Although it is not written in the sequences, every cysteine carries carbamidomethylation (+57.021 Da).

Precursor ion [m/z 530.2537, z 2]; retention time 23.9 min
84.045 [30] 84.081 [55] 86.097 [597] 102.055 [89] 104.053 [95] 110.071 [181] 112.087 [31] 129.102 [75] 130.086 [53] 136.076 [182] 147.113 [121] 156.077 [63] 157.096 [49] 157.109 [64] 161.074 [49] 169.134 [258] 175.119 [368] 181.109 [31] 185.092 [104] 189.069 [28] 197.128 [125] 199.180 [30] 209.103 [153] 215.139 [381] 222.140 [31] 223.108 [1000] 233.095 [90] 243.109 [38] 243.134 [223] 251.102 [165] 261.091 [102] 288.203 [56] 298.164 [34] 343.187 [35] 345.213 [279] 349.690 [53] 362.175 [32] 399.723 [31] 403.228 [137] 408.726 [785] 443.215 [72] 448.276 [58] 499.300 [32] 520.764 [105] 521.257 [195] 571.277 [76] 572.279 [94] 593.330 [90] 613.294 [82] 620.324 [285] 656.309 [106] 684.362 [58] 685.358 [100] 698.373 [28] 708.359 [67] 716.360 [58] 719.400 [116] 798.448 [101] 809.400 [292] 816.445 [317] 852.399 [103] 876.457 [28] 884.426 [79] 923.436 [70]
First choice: SYTDTFPTK, very high, 99%
PTMs: none | Chemical formula: C48H70N10O17 | Mass error: +0.8 ppm | Matched intensity: 28% | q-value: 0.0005 | Organism: Psylliodes chrysocephalus | Neutral mass: 1058.493 Da
Fragment matches: 84.081 (imm K-NH3), 129.102 (y1-H2O), 130.086 (y1-NH3), 136.076 (imm Y), 147.113 (y1), 223.108 (a2), 233.095 (b2-H2O), 251.102 (b2), 345.213 (y3), 593.330 (y5), 708.359 (y6), 809.400 (y7)

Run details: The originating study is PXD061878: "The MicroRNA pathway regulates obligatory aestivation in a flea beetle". The biological source of the sample is Psylliodes chrysocephalus. Sample details: material: whole body, adult females (pool of 4). The digestion used trypsin. Recorded with HCD fragmentation (instrument: Q Exactive).